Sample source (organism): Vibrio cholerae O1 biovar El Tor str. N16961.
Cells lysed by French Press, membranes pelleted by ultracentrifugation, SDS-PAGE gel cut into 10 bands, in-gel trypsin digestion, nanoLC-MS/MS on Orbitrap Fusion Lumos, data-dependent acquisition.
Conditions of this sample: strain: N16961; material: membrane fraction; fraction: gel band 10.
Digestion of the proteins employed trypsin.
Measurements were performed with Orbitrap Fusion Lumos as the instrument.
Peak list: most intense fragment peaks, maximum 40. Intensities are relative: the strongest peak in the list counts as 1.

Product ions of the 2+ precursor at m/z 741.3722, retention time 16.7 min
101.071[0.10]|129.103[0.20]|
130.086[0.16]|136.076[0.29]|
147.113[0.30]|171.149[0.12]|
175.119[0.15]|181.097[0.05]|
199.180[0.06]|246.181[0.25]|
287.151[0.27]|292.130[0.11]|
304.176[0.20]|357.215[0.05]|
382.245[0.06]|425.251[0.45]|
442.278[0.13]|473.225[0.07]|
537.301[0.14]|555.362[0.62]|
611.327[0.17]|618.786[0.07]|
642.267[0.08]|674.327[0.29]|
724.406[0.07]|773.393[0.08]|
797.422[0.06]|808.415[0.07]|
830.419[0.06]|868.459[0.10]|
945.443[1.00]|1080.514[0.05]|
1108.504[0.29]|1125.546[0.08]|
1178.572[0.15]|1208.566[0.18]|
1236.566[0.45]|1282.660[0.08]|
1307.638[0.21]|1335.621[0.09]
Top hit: FRPGTDVGDYQVK - 99%
PTMs: none; Chemical formula: C66H100N18O21; Precursor mass error: -0.8 ppm; Intensity explained: 69%; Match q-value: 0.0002; Source protein: Translation initiation factor IF-3 (infC, O68844); Position in protein: 102-114; Observed mass: 1480.730 Da
Annotated peaks:
101.071[0.10] Q immonium|129.103[0.20] y(1)-H2O|
130.086[0.16] y(1)-NH3|136.076[0.29] Y immonium|
147.113[0.30] y(1)|171.149[0.12] ?|
175.119[0.15] ?|181.097[0.05] ?|
199.180[0.06] ?|246.181[0.25] y(2)|
287.151[0.27] b(2)-NH3|292.130[0.11] internal-YQ|
304.176[0.20] b(2)|357.215[0.05] y(3)-NH3|
382.245[0.06] ?|425.251[0.45] ?|
442.278[0.13] ?|473.225[0.07] b(9)++|
537.301[0.14] y(4)|555.362[0.62] ?|
611.327[0.17] ?|618.786[0.07] b(11)++|
642.267[0.08] ?|674.327[0.29] b(6)|
724.406[0.07] ?|773.393[0.08] b(7)|
797.422[0.06] ?|808.415[0.07] y(7)|
830.419[0.06] b(8)|868.459[0.10] ?|
945.443[1.00] b(9)|1080.514[0.05] a(10)|
1108.504[0.29] b(10)|1125.546[0.08] ?|
1178.572[0.15] y(11)|1208.566[0.18] a(11)|
1236.566[0.45] b(11)|1282.660[0.08] ?|
1307.638[0.21] a(12)|1335.621[0.09] b(12)